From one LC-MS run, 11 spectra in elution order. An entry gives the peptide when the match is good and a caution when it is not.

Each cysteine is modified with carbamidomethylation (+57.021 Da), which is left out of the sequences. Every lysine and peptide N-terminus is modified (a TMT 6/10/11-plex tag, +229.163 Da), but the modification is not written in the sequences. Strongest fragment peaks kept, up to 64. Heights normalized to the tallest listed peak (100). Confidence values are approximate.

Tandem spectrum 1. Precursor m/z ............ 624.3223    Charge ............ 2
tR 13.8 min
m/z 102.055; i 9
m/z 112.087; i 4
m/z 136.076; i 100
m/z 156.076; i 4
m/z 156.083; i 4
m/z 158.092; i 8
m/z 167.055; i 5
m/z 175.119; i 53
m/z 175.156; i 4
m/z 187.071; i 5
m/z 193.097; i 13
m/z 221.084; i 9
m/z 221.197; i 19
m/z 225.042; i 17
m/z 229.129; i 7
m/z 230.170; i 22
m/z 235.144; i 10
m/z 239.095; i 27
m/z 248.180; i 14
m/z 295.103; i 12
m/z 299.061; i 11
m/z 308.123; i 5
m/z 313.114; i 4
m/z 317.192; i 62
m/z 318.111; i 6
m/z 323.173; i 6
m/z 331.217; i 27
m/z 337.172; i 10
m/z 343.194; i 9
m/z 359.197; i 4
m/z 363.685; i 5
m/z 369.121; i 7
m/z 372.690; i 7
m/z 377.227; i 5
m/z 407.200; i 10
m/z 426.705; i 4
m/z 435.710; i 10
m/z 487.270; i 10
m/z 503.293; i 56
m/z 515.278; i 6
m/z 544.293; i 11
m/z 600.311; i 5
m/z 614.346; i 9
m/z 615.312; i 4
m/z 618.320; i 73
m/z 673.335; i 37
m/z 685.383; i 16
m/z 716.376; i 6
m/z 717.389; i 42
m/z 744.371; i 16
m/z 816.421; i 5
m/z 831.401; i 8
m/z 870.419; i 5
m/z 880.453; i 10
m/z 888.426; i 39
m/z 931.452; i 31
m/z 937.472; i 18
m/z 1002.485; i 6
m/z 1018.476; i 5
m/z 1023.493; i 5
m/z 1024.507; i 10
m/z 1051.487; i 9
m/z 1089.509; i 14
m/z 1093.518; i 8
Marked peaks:
112.087: R-NH3 immonium
158.092: y1-NH3
175.119: y1
229.129: y2-NH3
230.170: tag ion
317.192: y3
318.111: AMD internal
515.278: b4
614.346: b5
615.312: prec-H2O++
685.383: b6
816.421: b7
931.452: b8
1002.485: b9
Peptide candidates: {"GGGNVAMDAAR": "99%"}

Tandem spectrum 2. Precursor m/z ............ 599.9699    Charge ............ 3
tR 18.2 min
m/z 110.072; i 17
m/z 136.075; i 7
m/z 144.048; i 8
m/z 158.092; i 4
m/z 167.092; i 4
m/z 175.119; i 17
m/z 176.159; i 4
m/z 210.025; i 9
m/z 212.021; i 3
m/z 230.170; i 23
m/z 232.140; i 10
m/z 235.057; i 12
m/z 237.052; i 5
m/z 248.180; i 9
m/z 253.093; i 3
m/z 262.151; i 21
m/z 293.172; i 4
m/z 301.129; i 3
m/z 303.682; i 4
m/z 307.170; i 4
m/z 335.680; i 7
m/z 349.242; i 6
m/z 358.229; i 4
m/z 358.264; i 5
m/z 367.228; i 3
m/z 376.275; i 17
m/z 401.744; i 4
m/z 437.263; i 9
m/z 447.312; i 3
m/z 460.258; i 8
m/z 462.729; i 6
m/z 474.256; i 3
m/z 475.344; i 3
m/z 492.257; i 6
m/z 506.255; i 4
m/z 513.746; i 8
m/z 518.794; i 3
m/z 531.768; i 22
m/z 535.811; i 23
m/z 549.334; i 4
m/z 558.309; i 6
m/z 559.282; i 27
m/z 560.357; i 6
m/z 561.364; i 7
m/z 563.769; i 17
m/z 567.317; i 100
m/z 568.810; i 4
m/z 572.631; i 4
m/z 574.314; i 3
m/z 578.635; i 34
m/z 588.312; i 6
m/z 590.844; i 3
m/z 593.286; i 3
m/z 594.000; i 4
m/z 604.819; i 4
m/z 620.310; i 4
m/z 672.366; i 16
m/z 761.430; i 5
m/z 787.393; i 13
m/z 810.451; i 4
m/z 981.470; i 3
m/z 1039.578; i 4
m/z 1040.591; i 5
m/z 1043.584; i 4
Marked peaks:
110.072: H immonium
158.092: y1-NH3
175.119: y1
230.170: tag ion
262.151: y2
307.170: b3++
335.680: b4++
462.729: y8++
506.255: b7++
549.334: b3-CH4SO
559.282: y5
563.769: b8++
578.635: prec-CH4SO+++
593.286: y11++
620.310: b9++
672.366: y6
787.393: y7
810.451: b6-CH4SO
981.470: y9
Peptide candidates: {"M(+15.99)VHGFGHDLPAESR": "99%"}

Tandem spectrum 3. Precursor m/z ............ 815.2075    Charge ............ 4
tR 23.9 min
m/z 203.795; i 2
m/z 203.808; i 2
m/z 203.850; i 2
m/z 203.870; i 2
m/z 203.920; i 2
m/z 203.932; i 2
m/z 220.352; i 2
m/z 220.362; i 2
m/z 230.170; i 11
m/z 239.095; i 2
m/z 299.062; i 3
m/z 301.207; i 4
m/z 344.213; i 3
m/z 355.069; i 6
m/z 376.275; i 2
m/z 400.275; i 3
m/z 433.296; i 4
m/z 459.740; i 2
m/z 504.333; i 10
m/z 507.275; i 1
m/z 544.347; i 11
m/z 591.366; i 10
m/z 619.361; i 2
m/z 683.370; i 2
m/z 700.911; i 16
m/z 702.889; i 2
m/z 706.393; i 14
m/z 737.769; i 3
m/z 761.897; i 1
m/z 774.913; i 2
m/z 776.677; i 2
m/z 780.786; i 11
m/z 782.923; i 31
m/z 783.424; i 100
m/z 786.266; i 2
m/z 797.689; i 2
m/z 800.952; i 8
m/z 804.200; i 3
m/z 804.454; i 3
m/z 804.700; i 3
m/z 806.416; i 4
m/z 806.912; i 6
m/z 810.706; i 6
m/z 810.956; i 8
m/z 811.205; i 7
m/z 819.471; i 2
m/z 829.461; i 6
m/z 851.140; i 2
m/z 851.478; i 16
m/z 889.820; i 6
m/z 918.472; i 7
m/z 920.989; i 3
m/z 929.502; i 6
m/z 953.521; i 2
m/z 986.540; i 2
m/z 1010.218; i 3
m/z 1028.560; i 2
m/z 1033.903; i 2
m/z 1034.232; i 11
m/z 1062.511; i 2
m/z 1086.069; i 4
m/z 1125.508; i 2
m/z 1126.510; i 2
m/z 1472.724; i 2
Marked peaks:
230.170: tag ion
301.207: b1
376.275: y1
400.275: b2
433.296: y2
459.740: y7++
504.333: y3
544.347: b7++
591.366: y4
700.911: b10++
702.889: y9++
706.393: y5
737.769: b15+++
780.786: b16+++
800.952: y11++
810.706: prec-H2O++++
810.956: prec-NH3++++
811.205: prec-NH3++++ iso1
829.461: b12++
851.478: b18+++
889.820: b19+++
918.472: y7
920.989: y13-NH3++
929.502: y13++
953.521: y21+++
986.540: y22+++
1086.069: y16++
Peptide candidates: {"AVGTATKPTDQEPVKEPN(+0.98)DSAGK": "98%"}

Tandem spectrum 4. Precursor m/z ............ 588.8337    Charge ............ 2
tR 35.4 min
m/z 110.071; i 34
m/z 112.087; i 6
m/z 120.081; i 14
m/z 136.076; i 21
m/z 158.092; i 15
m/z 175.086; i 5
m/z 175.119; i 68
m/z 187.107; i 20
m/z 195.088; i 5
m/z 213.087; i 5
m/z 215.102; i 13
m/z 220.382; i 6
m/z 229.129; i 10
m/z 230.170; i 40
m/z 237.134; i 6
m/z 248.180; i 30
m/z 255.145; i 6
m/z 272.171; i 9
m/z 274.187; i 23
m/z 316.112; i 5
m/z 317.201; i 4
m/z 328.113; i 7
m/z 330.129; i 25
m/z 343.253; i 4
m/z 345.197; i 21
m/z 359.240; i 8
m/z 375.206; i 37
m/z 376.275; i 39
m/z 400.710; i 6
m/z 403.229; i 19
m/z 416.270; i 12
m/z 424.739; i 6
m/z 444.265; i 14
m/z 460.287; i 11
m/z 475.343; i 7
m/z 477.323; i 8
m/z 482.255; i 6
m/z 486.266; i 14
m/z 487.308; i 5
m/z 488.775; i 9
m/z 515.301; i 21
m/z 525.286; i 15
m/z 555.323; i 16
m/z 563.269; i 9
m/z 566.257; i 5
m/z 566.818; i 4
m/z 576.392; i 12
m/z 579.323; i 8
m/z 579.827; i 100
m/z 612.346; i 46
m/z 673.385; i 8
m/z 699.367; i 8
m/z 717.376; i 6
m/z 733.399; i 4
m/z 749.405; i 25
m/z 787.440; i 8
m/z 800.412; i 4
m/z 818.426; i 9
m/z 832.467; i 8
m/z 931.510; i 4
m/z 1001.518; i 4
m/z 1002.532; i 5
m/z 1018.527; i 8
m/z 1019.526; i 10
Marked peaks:
112.087: R-NH3 immonium
158.092: y1-NH3
175.119: y1
229.129: y2-NH3
230.170: tag ion
317.201: a1
345.197: b1
359.240: y3
416.270: a2
444.265: b2
460.287: y4
487.308: a3
515.301: b3
579.827: prec-H2O++
699.367: b4-H2O
717.376: b4
733.399: y6
800.412: b5-H2O
818.426: b5
832.467: y7
931.510: b6
Peptide candidates: {"DVAW(+15.99)TLAR": "90%"}

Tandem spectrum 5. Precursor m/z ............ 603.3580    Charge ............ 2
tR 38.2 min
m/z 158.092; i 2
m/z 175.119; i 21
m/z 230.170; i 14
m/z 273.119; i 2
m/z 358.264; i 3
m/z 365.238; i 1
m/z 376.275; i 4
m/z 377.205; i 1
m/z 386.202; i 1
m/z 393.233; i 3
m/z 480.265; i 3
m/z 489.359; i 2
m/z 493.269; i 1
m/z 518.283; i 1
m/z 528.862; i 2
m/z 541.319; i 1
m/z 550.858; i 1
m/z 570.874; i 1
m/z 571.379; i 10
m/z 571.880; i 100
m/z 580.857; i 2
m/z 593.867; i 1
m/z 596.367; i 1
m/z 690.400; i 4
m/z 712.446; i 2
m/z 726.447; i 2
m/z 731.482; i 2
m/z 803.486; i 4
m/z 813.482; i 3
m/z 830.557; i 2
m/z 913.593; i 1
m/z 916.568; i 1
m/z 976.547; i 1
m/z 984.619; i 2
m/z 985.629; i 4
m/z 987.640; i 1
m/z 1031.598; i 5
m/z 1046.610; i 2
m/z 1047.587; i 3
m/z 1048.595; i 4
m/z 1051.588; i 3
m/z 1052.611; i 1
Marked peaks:
158.092: y1-NH3
175.119: y1
230.170: tag ion
273.119: y2-NH3
365.238: a1
386.202: y3-NH3
393.233: b1
480.265: b2
690.400: b4
726.447: y6
803.486: b5
813.482: y7
916.568: b6
1031.598: b7
Peptide candidates: {"YSPLLLDR": "99%"}

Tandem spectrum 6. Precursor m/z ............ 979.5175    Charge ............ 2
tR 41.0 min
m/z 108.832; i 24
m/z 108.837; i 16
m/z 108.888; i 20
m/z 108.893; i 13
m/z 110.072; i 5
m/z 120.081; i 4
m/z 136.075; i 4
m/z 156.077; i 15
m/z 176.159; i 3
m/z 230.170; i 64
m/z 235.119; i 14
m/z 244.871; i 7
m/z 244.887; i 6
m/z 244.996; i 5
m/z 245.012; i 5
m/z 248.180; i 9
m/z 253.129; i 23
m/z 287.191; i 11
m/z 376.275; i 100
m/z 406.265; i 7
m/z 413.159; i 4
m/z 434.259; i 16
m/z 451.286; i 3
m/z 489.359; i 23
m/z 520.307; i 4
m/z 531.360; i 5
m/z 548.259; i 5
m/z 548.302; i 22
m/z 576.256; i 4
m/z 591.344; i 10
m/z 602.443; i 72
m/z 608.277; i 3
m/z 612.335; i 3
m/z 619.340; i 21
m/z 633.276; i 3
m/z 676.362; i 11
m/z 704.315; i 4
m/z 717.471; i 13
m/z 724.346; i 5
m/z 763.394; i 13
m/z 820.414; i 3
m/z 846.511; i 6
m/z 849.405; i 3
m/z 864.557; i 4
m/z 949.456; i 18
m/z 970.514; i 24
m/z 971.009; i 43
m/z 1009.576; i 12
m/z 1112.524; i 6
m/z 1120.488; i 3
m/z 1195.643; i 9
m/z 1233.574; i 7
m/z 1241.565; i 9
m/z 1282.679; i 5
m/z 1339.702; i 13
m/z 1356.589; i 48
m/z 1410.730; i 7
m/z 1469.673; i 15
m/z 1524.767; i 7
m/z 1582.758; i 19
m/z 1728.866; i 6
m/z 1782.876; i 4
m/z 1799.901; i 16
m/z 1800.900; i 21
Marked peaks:
120.081: F immonium
136.075: Y immonium
230.170: tag ion
287.191: b1
376.275: y1
406.265: a2
434.259: b2
489.359: y2
520.307: a3
548.302: b3
591.344: a4
602.443: y3
619.340: b4
676.362: b5
717.471: y4
763.394: b6
820.414: b7
846.511: y5
949.456: b8
970.514: prec-H2O++
971.009: prec-NH3++
1009.576: y6
1112.524: b9
1195.643: y8
1241.565: b10
1282.679: y9
1339.702: y10
1356.589: b11
1410.730: y11
1469.673: b12
1524.767: y12
1582.758: b13
Peptide candidates: {"GFNAGSGEYEDLIK": "99%"}

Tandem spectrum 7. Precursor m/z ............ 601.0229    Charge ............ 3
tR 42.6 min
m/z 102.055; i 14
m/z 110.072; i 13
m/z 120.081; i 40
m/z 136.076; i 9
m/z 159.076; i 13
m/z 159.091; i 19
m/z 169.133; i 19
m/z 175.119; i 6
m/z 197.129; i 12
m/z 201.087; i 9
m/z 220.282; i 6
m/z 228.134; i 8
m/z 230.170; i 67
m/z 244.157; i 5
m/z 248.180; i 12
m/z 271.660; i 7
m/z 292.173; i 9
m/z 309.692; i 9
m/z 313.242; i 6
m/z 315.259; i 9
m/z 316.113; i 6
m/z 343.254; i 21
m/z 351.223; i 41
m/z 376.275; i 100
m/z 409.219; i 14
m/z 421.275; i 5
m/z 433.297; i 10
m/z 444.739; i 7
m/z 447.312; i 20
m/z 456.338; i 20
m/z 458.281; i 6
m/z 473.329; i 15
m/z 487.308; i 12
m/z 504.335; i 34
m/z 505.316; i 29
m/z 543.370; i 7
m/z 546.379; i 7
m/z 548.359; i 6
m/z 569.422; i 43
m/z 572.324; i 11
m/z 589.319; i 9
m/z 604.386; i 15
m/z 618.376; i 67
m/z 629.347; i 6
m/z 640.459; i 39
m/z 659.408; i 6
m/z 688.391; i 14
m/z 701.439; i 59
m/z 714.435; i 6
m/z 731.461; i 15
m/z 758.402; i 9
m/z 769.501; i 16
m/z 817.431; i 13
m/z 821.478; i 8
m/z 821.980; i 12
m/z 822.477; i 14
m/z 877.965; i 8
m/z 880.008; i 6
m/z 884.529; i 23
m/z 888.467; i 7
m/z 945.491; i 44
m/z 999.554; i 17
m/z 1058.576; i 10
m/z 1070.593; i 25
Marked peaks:
102.055: E immonium
230.170: tag ion
244.157: y2-NH3++
309.692: y3++
315.259: a1
316.113: AED internal
343.254: b1
376.275: y1
456.338: b2
487.308: y2-NH3
504.335: y2
569.422: b3
618.376: y3
640.459: b4
714.435: y4-NH3
731.461: y4
769.501: b5
884.529: b6
999.554: b7
1070.593: b8
Peptide candidates: {"ILLAEDN(+0.98)AINQK": "90%"}

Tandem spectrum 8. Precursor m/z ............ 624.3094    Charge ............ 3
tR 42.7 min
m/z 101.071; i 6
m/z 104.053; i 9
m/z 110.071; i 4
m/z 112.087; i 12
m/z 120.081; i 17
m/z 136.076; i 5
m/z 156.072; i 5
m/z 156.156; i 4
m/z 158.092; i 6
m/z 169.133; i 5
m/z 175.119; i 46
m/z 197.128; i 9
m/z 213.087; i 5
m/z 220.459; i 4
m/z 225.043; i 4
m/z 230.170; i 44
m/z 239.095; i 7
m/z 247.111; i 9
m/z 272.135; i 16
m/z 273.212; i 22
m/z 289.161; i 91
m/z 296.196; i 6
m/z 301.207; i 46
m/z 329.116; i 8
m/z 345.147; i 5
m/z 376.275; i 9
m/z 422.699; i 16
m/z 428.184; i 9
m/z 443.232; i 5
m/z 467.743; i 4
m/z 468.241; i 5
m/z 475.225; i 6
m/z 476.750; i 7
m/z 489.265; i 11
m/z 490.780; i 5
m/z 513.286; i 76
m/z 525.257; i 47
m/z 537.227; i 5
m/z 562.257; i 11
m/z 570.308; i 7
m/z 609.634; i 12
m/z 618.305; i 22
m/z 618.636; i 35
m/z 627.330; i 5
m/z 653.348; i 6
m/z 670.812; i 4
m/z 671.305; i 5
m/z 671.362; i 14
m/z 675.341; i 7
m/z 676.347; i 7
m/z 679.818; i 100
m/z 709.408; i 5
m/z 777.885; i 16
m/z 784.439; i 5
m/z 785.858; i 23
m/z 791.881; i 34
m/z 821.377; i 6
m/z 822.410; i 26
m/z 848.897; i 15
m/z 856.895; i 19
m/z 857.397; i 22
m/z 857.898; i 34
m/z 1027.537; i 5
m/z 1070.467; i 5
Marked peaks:
101.071: Q immonium
112.087: R-NH3 immonium
120.081: F immonium
158.092: y1-NH3
175.119: y1
213.087: PD internal
230.170: tag ion
272.135: y2-NH3
273.212: a1
289.161: y2
301.207: b1
475.225: y4
513.286: b3
562.257: y5
570.308: b4
618.305: prec-H2O+++
618.636: prec-NH3+++
653.348: b5-H2O
670.812: y12-H2O++
671.305: y12-NH3++
671.362: b5
675.341: y6
679.818: y12++
784.439: b6
785.858: y14++
822.410: y7
Peptide candidates: {"APDGTLQDFLSGENR plus a sodium ion in place of a proton (+21.982 Da), site not determined": "90%"}

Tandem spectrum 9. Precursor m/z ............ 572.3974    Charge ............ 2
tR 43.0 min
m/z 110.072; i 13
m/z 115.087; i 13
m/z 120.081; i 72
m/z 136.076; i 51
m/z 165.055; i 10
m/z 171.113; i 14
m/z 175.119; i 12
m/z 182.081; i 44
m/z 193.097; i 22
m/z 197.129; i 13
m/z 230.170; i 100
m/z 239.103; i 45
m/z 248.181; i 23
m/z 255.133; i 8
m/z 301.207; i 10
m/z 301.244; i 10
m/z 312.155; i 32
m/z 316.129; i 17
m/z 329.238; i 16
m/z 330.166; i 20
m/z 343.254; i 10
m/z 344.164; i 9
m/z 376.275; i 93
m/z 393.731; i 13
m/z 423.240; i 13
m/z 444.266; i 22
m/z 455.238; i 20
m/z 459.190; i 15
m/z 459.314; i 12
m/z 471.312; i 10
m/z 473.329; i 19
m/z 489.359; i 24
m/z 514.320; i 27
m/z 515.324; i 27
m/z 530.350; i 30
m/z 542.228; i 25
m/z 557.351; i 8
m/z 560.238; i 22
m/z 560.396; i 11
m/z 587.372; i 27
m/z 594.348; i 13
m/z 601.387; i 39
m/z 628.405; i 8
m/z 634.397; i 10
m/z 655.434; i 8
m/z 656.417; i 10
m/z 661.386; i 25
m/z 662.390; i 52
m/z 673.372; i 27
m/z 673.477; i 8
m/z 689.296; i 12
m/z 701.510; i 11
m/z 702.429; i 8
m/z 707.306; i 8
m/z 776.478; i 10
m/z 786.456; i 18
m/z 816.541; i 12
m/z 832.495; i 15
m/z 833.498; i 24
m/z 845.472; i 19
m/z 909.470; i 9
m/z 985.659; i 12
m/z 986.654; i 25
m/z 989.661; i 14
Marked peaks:
230.170: tag ion
301.207: b1
376.275: y1
471.312: b3
489.359: y2
560.396: y3
655.434: b5
673.477: y4
Peptide candidates: {"AGLLALK": "60%"}

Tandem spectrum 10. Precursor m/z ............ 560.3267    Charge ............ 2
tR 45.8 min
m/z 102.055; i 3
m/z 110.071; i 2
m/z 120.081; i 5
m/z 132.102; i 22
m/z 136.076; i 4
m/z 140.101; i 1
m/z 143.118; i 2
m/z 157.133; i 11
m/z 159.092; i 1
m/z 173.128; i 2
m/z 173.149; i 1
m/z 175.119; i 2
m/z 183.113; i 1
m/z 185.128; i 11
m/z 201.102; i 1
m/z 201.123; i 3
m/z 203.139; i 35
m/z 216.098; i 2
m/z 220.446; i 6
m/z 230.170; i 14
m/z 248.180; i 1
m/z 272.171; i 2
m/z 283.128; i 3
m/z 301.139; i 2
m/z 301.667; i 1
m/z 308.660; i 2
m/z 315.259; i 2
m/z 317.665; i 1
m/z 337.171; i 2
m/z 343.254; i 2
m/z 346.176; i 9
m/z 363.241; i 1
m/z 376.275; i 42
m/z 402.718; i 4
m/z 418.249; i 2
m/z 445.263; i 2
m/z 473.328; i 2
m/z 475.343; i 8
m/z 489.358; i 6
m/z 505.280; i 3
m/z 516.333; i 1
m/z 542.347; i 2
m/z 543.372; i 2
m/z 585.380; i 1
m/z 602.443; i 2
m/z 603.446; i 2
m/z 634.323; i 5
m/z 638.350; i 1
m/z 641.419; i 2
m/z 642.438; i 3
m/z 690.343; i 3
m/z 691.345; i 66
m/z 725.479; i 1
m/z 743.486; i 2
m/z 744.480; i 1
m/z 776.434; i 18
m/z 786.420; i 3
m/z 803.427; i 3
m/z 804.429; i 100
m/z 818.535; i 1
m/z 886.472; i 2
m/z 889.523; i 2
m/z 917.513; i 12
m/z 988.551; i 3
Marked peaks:
102.055: E immonium
132.102: y1
185.128: y2-H2O
203.139: y2
230.170: tag ion
418.249: b2
505.280: b3
634.323: b4
691.345: b5
776.434: a6
786.420: b6-H2O
804.429: b6
889.523: a7
917.513: b7
988.551: b8
Peptide candidates: {"STSEGLIAL": "99%"}

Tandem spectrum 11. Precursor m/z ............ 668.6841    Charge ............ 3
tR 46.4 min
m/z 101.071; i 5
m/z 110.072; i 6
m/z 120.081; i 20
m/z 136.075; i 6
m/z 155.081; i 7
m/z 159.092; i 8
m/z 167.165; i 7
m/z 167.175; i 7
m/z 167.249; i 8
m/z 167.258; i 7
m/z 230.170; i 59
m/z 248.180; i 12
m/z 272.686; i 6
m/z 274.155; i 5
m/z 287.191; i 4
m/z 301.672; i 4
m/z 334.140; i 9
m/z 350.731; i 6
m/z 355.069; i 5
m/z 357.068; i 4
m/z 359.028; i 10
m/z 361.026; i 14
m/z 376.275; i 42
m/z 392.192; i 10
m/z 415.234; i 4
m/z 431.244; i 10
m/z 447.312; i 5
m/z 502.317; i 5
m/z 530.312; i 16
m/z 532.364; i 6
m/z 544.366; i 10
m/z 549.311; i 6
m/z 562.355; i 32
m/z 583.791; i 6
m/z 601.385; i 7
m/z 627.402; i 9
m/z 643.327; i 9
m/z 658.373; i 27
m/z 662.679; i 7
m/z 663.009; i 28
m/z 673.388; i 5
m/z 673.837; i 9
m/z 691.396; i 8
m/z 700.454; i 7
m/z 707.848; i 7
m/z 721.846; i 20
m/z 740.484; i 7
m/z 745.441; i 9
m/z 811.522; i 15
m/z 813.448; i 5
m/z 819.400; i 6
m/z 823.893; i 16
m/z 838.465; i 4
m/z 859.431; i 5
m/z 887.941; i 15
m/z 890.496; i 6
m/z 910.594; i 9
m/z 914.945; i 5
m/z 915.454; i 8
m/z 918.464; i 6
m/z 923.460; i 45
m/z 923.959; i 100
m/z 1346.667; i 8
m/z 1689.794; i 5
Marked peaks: -
Peptide candidates: none found

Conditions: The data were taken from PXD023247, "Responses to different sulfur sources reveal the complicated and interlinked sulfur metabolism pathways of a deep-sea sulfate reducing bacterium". The sample material stems from Oceanidesulfovibrio marinus. Experimental condition: run type: fraction series; strain: CS1; material: cells. Cleavage enzyme: trypsin. The peptide ions were fragmented by HCD; the mass spectrometer was Q Exactive Plus.